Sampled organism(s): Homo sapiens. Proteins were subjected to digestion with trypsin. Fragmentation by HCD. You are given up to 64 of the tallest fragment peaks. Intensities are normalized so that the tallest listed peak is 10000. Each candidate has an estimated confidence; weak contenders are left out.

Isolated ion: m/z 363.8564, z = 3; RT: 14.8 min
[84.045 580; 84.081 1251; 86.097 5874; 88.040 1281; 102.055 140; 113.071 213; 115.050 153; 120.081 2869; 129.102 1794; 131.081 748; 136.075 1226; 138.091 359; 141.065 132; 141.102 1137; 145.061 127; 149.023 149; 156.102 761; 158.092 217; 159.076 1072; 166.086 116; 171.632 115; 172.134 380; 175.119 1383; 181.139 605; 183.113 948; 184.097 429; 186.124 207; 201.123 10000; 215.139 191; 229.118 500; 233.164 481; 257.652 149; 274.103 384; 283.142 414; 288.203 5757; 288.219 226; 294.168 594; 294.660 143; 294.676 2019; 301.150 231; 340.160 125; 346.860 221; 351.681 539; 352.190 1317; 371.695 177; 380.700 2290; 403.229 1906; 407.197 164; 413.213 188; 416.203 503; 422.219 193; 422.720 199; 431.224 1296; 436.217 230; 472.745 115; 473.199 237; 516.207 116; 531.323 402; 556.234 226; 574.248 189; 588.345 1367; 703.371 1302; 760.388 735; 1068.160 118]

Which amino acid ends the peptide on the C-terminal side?
Arginine (R).

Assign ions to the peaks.
y1 at 175.119, y2 at 288.203, y3 at 403.229, y4 at 531.323, y5 at 588.345, y5++ at 294.676, y6 at 703.371, y6++ at 352.190, y7 at 760.388, y7++ at 380.700, y8++ at 431.224, b2 at 229.118, y1-NH3 at 158.092, y4-NH3++ at 257.652, y7-H2O++ at 371.695, y8-H2O++ at 422.219, a1 at 88.040, a2 at 201.123, internal-TG-CO at 131.081, internal-TG-H2O at 141.065, internal-TG at 159.076, internal-GK at 186.124, internal-LT at 215.139, internal-TGN(+0.98) at 274.103, internal-N(+0.98)GK at 301.150, imm K-NH3 at 84.081, imm L/I at 86.097, y8-H2O++ isotope at 422.720

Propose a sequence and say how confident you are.
DLTGN(+0.98)GKDLR - confident, 99%

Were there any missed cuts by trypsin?
The peptide has 1, after K7.

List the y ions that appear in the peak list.
y1, y2, y3, y4, y5, y6, y7 and y8.